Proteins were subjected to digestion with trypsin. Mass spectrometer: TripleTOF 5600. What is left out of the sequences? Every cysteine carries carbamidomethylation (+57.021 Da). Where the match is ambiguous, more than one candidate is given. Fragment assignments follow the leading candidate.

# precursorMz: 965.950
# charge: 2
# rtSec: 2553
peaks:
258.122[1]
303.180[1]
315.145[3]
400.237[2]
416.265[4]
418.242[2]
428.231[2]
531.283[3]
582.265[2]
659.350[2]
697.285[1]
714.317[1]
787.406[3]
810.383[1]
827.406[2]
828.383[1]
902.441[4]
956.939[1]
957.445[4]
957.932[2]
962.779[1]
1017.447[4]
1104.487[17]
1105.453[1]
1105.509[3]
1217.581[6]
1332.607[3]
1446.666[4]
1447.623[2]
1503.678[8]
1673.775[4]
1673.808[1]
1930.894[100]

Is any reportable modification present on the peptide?
No reportable modification.

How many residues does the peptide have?
Residue count: 17.

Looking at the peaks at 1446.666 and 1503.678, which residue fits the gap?
Subtraction gives 57.012, which matches the residue mass of glycine (G) (57.021).

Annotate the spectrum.
| m/z | ion |
|---|---|
| 303.180 | y2 +QR |
| 416.265 | y3 +I |
| 531.283 | y4 +D |
| 659.350 | y5 +Q |
| 787.406 | y6 +Q |
| 902.441 | y7 +D |
| 1017.447 | y8 +D |
| 1104.487 | y9 +S |
| 1217.581 | y10 +I |
| 1332.607 | y11 +D |
| 1446.666 | y12 +N |
| 1503.678 | y13 +G |
| 1673.775 | y15 +GL |
| 258.122 | b2 +WA |
| 315.145 | b3 +G |
| 428.231 | b4 +L |
| 714.317 | b7 +GND |
| 827.406 | b8 +I |
| 828.383 | y15-H2O^2 |
| 582.265 | b6-NH3 |
| 697.285 | b7-NH3 |
| 810.383 | b8-NH3 |
| 400.237 | a4 |
| 956.939 | parent-H2O^2 |
| 957.445 | parent-NH3^2 |
| 1930.894 | parent |

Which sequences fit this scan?
WAGLGNDISDDQQDIQR
Posterior probability: 0.99